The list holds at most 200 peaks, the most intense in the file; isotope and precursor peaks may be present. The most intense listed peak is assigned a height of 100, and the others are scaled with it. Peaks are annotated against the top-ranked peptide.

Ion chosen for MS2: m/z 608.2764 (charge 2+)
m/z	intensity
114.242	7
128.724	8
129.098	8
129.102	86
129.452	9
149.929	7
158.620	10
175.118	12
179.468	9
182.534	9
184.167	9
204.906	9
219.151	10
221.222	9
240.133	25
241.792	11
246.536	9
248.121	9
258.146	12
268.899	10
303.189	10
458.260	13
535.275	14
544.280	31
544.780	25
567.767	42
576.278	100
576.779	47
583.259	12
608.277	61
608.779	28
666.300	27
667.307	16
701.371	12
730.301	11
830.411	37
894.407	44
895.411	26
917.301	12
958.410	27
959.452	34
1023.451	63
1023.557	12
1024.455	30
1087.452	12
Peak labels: {"576.278": "precursor-CH4SO++", "1023.451": "y8-CH4SO", "608.277": "precursor++", "576.779": "precursor-CH4SO++ 13C", "894.407": "y7-CH4SO", "1024.455": "y8-CH4SO 13C", "608.779": "precursor++ 13C", "958.410": "y7", "666.300": "y5-CH4SO", "895.411": "y7-CH4SO 13C", "240.133": "b2-H2O", "667.307": "y5-CH4SO 13C", "1087.452": "y8", "583.259": "y4", "175.118": "y1", "258.146": "b2", "730.301": "y5"}
Proposed peptides: {"KEEVM(ox)FM(ox)NR": "90%"}
Molecular formula: C50H82N14O17S2
Matched intensity: 54%
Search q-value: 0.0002
Taxon: Flavobacterium johnsoniae
Precursor neutral mass: 1214.538 Da

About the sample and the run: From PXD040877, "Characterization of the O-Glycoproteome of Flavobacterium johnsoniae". The specimen is from Flavobacterium johnsoniae UW101. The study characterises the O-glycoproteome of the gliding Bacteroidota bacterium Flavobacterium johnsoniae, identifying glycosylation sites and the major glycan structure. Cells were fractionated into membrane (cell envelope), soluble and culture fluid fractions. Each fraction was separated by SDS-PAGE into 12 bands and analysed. Sample details: strain: UW101; extract: SDS-PAGE gel bands, trypsin digest. Cleavage enzyme: trypsin. The spectra were recorded on Orbitrap Fusion Lumos.